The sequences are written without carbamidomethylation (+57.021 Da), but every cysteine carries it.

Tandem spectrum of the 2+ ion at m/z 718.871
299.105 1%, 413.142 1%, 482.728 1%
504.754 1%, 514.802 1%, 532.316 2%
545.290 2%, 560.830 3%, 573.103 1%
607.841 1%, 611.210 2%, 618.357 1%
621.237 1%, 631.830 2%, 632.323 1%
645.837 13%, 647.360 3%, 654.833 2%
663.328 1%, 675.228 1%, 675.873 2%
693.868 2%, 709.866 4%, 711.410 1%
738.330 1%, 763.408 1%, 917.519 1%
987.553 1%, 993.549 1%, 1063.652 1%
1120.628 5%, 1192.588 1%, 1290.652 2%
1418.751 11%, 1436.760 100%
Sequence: SGGDGGDEKKIFVK
Probability: 0.90
Other candidates: none
Mods: none
Explained intensity: 75%
Bonds covered: 4 of 13
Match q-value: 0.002
Neutral mass: 1435.727 Da
Residues whose order the peaks leave open: S1-D4, G6-E8, K9-V13
Peak labels:
299.105 1% [b4-18], 413.142 1% [b6-18], 482.728 1% [?]
504.754 1% [?], 514.802 1% [?], 532.316 2% [y9^2]
545.290 2% [?], 560.830 3% [y10^2], 573.103 1% [?]
607.841 1% [?], 611.210 2% [?], 618.357 1% [?]
621.237 1% [?], 631.830 2% [?], 632.323 1% [?]
645.837 13% [b13^2], 647.360 3% [?], 654.833 2% [?]
663.328 1% [?], 675.228 1% [b8], 675.873 2% [?]
693.868 2% [?], 709.866 4% [prec-18^2], 711.410 1% [?]
738.330 1% [?], 763.408 1% [?], 917.519 1% [?]
987.553 1% [?], 993.549 1% [?], 1063.652 1% [?]
1120.628 5% [y10], 1192.588 1% [?], 1290.652 2% [b13]
1418.751 11% [?], 1436.760 100% [prec]

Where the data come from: Biological source: Arabidopsis thaliana. Conditions of this sample: material: seedlings; time: 10 days; extract: anti-GFP immunoprecipitation. Proteolytic enzyme: trypsin. Acquisition: CID on timsTOF Pro.